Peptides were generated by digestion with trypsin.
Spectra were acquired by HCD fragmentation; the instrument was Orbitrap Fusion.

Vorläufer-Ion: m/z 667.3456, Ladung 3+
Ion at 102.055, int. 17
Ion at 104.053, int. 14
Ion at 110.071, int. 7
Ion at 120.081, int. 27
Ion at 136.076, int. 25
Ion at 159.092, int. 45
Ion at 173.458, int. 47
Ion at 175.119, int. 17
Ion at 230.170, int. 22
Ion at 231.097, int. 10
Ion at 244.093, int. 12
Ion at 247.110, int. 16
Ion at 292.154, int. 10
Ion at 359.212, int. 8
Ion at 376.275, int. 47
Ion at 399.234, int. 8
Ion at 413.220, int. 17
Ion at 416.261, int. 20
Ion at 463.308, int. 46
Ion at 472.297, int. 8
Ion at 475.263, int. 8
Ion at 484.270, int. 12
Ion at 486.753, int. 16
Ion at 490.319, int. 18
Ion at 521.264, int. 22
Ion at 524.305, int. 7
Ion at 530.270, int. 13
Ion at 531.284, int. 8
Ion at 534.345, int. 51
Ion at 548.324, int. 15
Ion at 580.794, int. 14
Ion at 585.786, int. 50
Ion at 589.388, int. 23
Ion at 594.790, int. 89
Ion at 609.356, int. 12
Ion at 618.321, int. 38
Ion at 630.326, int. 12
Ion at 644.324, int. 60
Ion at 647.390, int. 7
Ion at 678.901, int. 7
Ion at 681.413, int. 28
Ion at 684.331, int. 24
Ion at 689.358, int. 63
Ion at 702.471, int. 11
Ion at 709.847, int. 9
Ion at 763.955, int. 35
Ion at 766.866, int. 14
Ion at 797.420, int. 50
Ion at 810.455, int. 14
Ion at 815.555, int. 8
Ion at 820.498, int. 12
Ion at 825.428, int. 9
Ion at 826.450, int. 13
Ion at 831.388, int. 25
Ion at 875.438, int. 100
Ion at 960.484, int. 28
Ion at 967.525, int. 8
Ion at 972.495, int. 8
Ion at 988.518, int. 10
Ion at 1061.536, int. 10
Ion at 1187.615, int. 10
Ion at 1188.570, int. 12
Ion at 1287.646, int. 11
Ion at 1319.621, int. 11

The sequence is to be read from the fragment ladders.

With a charge of 3+, the precursor at m/z 667.3456 amounts to 1999.015 Da as a neutral molecule.

y ions in order from the C-terminus, measured from water plus a proton (19.018):
y1 376.275: +357.257 = K(+229.16)
y2 463.308: +87.033 = S
y3 534.345: +71.037 = A
y4 681.413: +147.068 = F
y5 810.455: +129.042 = E
What is left from the last y ion to MH+: 1189.57 = residues left unassigned

b ions in order from the N-terminus, measured from a proton (1.007):
b2 524.305: +523.298 = a gap consistent with F + F, after taking off the terminal +229.16
b3 684.331: +160.026 = C(+57.02)
b4 797.420: +113.089 = L/I
b5 960.484: +163.064 = Y
b6 1061.536: +101.052 = T
b8 1319.621: +258.085 = a gap consistent with E + E

Joining the ladders at b 1061.536 and y 810.455: 129.04 = E

Combined: (523.298 Da)C[Carbamidomethyl]LYTEEFASK[TMT6plex]. These steps give only the mass of each gap. Mass does not tell L from I, so L stands for either.

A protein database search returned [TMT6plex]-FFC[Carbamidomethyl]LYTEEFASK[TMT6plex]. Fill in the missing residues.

[TMT6plex]-FF accounts for the 523.298 gap (calc. 523.300).
Total: 1999.017 Da calculated, 1999.015 Da from the precursor.

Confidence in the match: near certain, 99%
Peak identities: [(102.06, "imm(E)"), (120.08, "imm(F)"), (136.08, "imm(Y)"), (230.17, "intact tag"), (376.28, "y1+"), (463.31, "y2+"), (524.31, "b2+"), (534.35, "y3+"), (681.41, "y4+"), (684.33, "b3+"), (797.42, "b4+"), (810.46, "y5+"), (960.48, "b5+"), (1061.54, "b6+"), (1319.62, "b8+")]